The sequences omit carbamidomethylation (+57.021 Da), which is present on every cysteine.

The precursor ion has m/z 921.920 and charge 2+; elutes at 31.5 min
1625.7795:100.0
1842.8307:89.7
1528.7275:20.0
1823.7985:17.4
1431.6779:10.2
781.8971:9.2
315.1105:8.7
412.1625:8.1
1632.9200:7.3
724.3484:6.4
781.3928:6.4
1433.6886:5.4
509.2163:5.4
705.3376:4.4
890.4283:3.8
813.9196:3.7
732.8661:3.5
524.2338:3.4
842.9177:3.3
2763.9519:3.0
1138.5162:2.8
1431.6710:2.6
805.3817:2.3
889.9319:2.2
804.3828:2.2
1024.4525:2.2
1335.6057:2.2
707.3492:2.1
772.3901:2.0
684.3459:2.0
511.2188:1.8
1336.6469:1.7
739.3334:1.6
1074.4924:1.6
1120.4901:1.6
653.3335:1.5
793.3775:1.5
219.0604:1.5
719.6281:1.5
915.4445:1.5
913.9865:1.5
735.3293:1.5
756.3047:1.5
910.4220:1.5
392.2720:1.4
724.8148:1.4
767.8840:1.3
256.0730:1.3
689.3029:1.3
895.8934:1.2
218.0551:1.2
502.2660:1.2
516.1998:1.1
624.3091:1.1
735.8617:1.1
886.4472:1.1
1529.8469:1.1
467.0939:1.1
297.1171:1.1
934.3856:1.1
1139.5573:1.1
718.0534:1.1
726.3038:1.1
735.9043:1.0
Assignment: CGPPPPVNNADTVEM[+15.9949]TK (confidence 99%)
Modified residues: oxidation on M15
Elemental formula: C76H123N21O28S2
Cleavages seen: 9 of 16
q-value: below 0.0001
Neutral mass: 1841.825 Da
Residues whose order the peaks leave open: C1-G2, P6-V7, A10-D11, T12-V13, E14-K17
Matched peaks: 1625.78: y15, 1842.83: p, 1528.73: y14, 1431.68: y13, 315.11: b3, 412.16: b4, 724.35: y6, 509.22: b5, 705.34: b7, 524.23: y4, 1138.52: y10, 804.38: y15-H2O++, 1024.45: y9, 707.35: y13-H2O++, 1120.49: y10-H2O, 910.42: y8, 218.06: b2

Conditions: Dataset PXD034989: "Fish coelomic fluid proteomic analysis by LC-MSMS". The protease used was trypsin. Spectra from timsTOF Pro.